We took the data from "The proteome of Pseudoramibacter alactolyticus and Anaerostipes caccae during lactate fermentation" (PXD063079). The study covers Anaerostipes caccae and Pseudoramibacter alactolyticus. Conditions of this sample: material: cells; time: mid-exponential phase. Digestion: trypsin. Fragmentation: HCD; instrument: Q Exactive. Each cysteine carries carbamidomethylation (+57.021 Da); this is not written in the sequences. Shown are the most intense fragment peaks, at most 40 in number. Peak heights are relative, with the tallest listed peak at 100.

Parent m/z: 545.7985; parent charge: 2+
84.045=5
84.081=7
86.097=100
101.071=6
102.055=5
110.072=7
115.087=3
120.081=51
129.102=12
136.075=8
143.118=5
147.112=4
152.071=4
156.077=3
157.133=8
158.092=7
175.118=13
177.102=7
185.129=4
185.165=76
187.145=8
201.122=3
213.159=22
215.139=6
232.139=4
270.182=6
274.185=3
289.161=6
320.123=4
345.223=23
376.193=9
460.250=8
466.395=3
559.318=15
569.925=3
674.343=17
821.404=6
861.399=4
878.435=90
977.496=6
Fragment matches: L/I immonium at 86.097, F immonium at 120.081, y1-NH3 at 158.092, y1 at 175.118, a2 at 185.165, b2 at 213.159, y2 at 232.139, b3 at 270.182, int GFD at 320.123, y3 at 345.223, y4 at 460.250, y5 at 559.318, y6 at 674.343, y8 at 878.435, y9 at 977.496
First choice: LVGFDVDLGR (0.99)
Mods: none | Calculated monoisotopic mass: 1089.5819 Da | Error: +0.5 ppm | Share of listed intensity explained: 76% | Species: Pseudoramibacter alactolyticus | Stretches of unproven order: none